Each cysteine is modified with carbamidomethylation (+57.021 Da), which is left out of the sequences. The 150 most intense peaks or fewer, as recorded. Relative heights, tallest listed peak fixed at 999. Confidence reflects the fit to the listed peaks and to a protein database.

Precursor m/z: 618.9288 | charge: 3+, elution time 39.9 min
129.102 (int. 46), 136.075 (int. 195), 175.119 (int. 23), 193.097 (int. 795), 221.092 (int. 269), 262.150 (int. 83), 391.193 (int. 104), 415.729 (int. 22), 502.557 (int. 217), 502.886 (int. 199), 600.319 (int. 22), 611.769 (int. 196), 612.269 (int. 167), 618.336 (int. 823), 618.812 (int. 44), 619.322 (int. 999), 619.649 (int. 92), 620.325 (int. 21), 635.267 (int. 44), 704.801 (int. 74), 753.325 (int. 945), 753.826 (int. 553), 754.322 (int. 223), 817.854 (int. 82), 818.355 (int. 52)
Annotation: y1 +R (175.119); y2 +S (262.150); y3 +E (391.193); y5 +ED (635.267); y10 2+ (611.769); y12 2+ +AD (704.801); y13 2+ +P (753.325); y13 3+ (502.557); y14 2+ +E (817.854); b2 +GY (221.092); a2 (193.097); imm. Y (136.075); y10 2+ iso1 (612.269); y13 2+ iso1 (753.826); y13 2+ iso2 (754.322); y14 2+ iso1 (818.355)
Top hit: GYEPADSRQTDEDESR - 99%
Modifications: none
Calculated monoisotopic mass: 1853.7664 Da
Error: -1.0 ppm
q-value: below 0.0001

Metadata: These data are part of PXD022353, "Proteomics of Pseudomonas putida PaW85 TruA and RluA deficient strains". Sample from Pseudomonas putida KT2440. Experimental condition: strain: PaW85 (KT2440 isogenic); material: whole cells; genotype: rluA deletion; medium: M9 glucose + casamino acids; time: mid-log phase. enzyme=trypsin. Acquisition was done on LTQ Orbitrap XL.